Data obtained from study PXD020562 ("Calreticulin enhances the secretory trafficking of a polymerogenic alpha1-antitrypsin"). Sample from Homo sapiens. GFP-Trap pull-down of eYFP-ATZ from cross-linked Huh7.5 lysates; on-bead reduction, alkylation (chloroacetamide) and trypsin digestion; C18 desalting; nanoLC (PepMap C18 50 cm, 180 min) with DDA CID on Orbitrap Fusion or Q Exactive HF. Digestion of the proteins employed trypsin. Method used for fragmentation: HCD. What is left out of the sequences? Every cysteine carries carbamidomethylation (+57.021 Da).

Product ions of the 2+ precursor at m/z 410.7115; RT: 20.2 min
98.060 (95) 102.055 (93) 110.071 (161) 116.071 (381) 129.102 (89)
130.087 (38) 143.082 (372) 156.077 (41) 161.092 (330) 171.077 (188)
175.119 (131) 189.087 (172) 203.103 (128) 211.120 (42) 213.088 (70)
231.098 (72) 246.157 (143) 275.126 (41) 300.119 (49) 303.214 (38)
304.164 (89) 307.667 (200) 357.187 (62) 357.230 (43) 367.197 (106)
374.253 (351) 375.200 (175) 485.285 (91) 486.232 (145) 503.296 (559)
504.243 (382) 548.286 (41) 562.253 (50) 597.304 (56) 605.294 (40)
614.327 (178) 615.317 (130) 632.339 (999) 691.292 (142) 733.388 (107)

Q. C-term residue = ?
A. K = lysine.

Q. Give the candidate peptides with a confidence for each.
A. STEEARK
Match confidence: 99%

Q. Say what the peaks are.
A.
303.214,y2
374.253,y3
503.296,y4
632.339,y5
733.388,y6
367.197,y6^2
189.087,b2
129.102,y1-H2O
130.087,y1-NH3
357.230,y3-NH3
485.285,y4-H2O
614.327,y5-H2O
615.317,y5-NH3
307.667,y5-H2O^2
171.077,b2-H2O
300.119,b3-H2O
161.092,a2
203.103,int. TE-CO
213.088,int. TE-H2O
231.098,int. TE
357.187,int. EAR
486.232,int. EEAR
102.055,imm. E

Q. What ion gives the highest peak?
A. The signal at m/z 632.339 is annotated y5: the last 5 residues (EEARK), charge 1+.

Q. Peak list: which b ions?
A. b2.

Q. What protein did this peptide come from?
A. Glucose-6-phosphate isomerase (GPI, P06744), residues 441 to 447.

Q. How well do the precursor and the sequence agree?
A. From the calculated m/z, 410.7116, an error of -0.2 ppm follows.